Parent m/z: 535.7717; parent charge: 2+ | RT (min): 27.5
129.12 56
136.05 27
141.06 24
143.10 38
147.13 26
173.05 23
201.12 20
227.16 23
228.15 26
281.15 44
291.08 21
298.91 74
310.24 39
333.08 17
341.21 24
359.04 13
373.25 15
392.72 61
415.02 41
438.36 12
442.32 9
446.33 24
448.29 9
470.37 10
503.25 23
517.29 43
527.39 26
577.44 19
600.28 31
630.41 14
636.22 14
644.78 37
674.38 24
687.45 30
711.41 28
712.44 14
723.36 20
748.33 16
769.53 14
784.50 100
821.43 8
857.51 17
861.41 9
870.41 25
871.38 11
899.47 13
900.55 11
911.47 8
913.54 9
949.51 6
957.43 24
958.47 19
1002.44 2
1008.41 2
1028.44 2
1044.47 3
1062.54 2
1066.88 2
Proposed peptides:
1) ISFSTSDVSK, 99%
Mods: none
Elemental formula: C46H75N11O18
Share of listed intensity explained: 20%
Bond coverage: 7 of 9
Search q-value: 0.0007
Protein match: Myosin IXb (Myo9b, E9PZW8)
Species: Mus musculus
Neutral mass: 1069.529 Da
Marked peaks:
147.13 y1
333.08 y3
448.29 y4
636.22 y6
723.36 y7
870.41 y8
957.43 y9
201.12 b2
129.12 y1-H2O
173.05 a2
871.38 y8 iso1
958.47 y9 iso1

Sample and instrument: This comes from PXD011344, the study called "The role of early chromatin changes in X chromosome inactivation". Species of origin: Mus musculus. Protein digestion was performed with trypsin. MS2 spectra: HCD, acquired on Orbitrap Fusion. Fragment masses are of low resolution, good to about 0.5 m/z.